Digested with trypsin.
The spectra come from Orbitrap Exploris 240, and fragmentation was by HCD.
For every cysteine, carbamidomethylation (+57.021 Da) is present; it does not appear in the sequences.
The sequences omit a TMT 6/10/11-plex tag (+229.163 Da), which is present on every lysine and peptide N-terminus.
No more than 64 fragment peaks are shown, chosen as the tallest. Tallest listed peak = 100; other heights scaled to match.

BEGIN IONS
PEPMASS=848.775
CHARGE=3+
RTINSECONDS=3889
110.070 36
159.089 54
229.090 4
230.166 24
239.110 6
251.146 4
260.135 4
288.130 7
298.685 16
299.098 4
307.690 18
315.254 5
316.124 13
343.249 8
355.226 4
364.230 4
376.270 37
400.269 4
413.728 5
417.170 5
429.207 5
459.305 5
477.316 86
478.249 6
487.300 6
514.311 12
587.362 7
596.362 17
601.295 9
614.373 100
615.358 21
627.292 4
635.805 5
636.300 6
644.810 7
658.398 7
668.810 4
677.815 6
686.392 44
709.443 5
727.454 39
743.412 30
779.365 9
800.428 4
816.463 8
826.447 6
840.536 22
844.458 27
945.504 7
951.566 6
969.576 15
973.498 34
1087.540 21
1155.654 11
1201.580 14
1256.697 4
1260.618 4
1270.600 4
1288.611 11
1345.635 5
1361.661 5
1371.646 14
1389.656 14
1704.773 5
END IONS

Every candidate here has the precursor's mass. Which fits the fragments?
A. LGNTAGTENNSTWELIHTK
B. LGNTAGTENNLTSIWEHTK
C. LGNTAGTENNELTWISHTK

LGNTAGTENNSTWELIHTK (A).

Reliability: confident
Explained peaks:
376.270  y1
477.316  y2
614.373  y3
307.690  y3^2
727.454  y4
364.230  y4^2
840.536  y5
969.576  y6
1155.654  y7
1256.697  y8
343.249  b1
400.269  b2
514.311  b3
615.358  b4
686.392  b5
743.412  b6
844.458  b7
973.498  b8
1087.540  b9
1201.580  b10
1288.611  b11
1389.656  b12
1704.773  b14
459.305  y2-H2O
596.362  y3-H2O
298.685  y3-H2O^2
709.443  y4-H2O
355.226  y4-H2O^2
951.566  y6-H2O
826.447  b7-H2O
1270.600  b11-H2O
1371.646  b12-H2O
315.254  a1
587.362  a4
658.398  a5
816.463  a7
945.504  a8
1260.618  a11
1361.661  a12
229.090  int. NN
239.110  int. HT
251.146  int. IH
260.135  int. TW-CO
288.130  int. TW
316.124  int. WE
417.170  int. TWE
429.207  int. WEL
110.070  imm(H)
159.089  imm(W)
230.166  intact tag